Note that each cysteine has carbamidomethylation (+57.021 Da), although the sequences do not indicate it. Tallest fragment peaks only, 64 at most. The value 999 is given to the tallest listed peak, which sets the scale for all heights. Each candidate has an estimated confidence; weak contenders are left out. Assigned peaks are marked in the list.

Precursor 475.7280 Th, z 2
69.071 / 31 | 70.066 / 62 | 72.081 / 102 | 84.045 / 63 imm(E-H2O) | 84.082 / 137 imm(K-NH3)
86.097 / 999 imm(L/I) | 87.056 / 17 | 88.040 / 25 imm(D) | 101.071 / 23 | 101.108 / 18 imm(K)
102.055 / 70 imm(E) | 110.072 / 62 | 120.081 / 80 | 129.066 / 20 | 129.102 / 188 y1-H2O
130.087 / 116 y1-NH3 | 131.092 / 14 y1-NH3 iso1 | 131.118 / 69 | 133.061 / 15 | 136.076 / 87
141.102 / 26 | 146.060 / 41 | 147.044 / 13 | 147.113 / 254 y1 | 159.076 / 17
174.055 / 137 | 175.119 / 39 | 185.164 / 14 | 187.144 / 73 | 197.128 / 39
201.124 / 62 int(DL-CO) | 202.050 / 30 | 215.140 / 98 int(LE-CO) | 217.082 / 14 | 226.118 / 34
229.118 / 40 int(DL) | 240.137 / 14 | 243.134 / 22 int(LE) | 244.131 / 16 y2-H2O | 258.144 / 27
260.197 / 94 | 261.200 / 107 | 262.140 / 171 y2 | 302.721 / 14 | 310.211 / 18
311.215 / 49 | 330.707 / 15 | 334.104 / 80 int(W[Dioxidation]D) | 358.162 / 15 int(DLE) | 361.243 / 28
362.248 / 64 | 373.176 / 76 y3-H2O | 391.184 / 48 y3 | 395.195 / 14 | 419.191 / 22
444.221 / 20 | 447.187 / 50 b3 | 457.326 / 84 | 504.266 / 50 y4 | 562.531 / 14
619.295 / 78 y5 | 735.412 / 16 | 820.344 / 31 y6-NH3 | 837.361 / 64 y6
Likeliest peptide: IW[Dioxidation]DLEDK
Probability correct: 80%
Alternatives: LW[Dioxidation]DLEDK 10%
Mass alone cannot separate the I and L versions.
Measured neutral mass: 949.441 Da

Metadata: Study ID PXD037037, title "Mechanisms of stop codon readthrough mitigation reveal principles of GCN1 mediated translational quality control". The study's record names Caenorhabditis elegans and Homo sapiens. The sample was digested using trypsin. Peptides were fragmented with HCD and the spectra were recorded on Q Exactive HF.